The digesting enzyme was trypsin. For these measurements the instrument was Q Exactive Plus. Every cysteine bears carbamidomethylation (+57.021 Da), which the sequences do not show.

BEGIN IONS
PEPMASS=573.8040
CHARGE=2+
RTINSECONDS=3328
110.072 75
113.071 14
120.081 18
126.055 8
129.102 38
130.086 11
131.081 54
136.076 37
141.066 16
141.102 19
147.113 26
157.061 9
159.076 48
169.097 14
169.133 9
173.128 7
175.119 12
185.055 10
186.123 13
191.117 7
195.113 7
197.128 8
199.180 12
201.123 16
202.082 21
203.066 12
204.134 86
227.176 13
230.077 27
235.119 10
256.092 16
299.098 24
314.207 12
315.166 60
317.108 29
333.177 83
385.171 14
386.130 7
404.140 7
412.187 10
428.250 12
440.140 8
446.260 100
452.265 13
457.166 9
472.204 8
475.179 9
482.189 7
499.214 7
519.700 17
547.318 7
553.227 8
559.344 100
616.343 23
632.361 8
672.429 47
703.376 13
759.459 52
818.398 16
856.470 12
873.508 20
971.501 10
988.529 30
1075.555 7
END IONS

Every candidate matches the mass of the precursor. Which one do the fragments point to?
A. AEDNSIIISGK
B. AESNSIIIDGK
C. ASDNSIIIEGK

(C)
Matched b and y ions: 3 for A, 3 for B and 12 for C.

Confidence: firm, 99%
Peak assignments: 147.113 -> y1 | 204.134 -> y2 | 333.177 -> y3 | 446.260 -> y4 | 559.344 -> y5 | 672.429 -> y6 | 759.459 -> y7 | 873.508 -> y8 | 988.529 -> y9 | 1075.555 -> y10 | 159.076 -> b2 | 475.179 -> b5 | 129.102 -> y1-H2O | 130.086 -> y1-NH3 | 186.123 -> y2-H2O | 315.166 -> y3-H2O | 428.250 -> y4-H2O | 856.470 -> y8-NH3 | 971.501 -> y9-NH3 | 141.066 -> b2-H2O | 256.092 -> b3-H2O | 457.166 -> b5-H2O | 131.081 -> a2 | 173.128 -> internal SI-CO | 185.055 -> internal SD-H2O | 199.180 -> internal II-CO | 201.123 -> internal SI | 202.082 -> internal NS | 203.066 -> internal SD | 227.176 -> internal II | 230.077 -> internal DN | 299.098 -> internal SDN-H2O | 314.207 -> internal SII | 317.108 -> internal SDN | 404.140 -> internal SDNS